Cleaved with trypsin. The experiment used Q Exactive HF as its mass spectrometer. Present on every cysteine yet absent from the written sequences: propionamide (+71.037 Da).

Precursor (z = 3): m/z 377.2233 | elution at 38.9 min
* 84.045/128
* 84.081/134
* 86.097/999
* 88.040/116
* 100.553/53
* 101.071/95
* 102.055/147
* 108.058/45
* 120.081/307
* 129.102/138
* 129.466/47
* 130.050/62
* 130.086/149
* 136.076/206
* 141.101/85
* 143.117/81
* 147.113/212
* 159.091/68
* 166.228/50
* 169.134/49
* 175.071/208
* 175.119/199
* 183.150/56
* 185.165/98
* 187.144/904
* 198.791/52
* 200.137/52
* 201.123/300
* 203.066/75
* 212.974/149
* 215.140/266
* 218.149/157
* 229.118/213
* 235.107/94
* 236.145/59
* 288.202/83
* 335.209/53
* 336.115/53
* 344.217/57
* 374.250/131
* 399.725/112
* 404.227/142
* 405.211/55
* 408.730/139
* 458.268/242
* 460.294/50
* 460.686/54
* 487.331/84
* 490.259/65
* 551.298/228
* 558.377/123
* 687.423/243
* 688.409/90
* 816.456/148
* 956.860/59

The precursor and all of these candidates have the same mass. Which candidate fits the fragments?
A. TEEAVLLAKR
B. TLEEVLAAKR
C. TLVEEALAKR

C.

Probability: 99%
Labelled peaks:
175.119 y1
374.250 y3
487.331 y4
558.377 y5
687.423 y6
344.217 y6²⁺
816.456 y7
408.730 y7²⁺
458.268 y8²⁺
215.140 b2
335.209 y6-H2O²⁺
399.725 y7-H2O²⁺
187.144 a2
201.123 int. VE-CO
229.118 int. VE
84.045 immonium E-H2O
84.081 immonium K-NH3
86.097 immonium L/I
102.055 immonium E